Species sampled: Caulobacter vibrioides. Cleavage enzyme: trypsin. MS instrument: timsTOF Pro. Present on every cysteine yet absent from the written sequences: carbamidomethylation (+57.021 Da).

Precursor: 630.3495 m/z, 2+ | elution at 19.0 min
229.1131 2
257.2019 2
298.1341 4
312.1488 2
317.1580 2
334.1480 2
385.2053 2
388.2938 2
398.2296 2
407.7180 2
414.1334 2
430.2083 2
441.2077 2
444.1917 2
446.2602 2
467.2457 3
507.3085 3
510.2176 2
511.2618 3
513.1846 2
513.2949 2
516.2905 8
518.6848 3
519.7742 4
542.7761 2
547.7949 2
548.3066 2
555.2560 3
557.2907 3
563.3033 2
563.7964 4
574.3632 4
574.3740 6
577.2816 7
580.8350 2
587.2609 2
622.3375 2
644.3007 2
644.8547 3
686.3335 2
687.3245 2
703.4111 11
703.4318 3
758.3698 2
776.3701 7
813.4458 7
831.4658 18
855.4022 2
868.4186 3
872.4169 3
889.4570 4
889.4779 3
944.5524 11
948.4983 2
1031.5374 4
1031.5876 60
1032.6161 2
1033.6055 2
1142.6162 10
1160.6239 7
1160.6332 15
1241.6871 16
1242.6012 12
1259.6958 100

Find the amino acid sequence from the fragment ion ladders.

The precursor appears at m/z 630.3495 with charge 2+; its neutral mass is 1258.684 Da.

Series: y; read from: C-terminus; start: water plus a proton (19.018):
y ion 388.2938: +369.2760 = a stretch of undetermined residues
y ion 574.3740: +186.0802 = W
y ion 703.4111: +129.0371 = E
y ion 831.4658: +128.0547 = Q
y ion 944.5524: +113.0866 = L/I
y ion 1031.5876: +87.0352 = S
y ion 1160.6332: +129.0456 = E
Going from the last y ion to the whole peptide (MH+): 99.06 = V

Reading from the N-terminal end, the b series starts at a proton (1.007):
b ion 557.2907: +556.2834 = a stretch of undetermined residues
b ion 686.3335: +129.0428 = E
b ion 872.4169: +186.0834 = W
Remainder from the last b ion to MH+ minus water: 369.26 = a stretch of undetermined residues

Putting the steps together: VESLQEW[gap 369.2760]. This is not a full sequence. L stands for leucine or isoleucine, which have the same mass.

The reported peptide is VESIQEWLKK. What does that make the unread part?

369.2760 Da is LKK, whose residues add up to 369.274.
The peptide's calculated mass is 1258.692 Da.

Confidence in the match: 99%
Peak identities: 298.13 = b3-H2O | 388.29 = y3 | 516.29 = y8^2+ | 557.29 = b5 | 574.37 = y4 | 686.33 = b6 | 703.41 = y5 | 813.45 = y6-H2O | 831.47 = y6 | 855.40 = b7-NH3 | 872.42 = b7 | 944.55 = y7 | 1031.59 = y8 | 1142.62 = y9-H2O | 1160.63 = y9 | 1259.70 = precursor